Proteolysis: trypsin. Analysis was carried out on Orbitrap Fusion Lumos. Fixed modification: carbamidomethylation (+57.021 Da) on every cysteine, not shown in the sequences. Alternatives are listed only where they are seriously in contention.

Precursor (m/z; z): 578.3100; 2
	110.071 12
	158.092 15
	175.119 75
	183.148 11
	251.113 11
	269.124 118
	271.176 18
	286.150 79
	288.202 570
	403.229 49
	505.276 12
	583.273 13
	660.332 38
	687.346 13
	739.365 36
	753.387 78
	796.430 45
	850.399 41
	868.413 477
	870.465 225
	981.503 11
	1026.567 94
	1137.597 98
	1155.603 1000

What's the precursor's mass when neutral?
1154.605 Da = 2 × (m/z − 1.00728).

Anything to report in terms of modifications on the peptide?
No, none.

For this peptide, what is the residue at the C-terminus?
R = arginine.

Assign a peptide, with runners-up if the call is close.
ERPLAADDLR
How sure: confident, 99%

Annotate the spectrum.
158.092 -> y1-NH3 | 175.119 -> y1 | 269.124 -> b2-NH3 | 271.176 -> y2-NH3 | 286.150 -> b2 | 288.202 -> y2 | 403.229 -> y3 | 505.276 -> y9-NH3++ | 583.273 -> internal PLAADD | 660.332 -> y6 | 753.387 -> b7 | 850.399 -> b8-H2O | 868.413 -> b8 | 870.465 -> y8 | 981.503 -> b9 | 1026.567 -> y9 | 1155.603 -> precursor

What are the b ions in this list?
b2, b7, b8 and b9.

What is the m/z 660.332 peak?
What appears at m/z 660.332 is y6, namely the last 6 residues (AADDLR), charge 1+.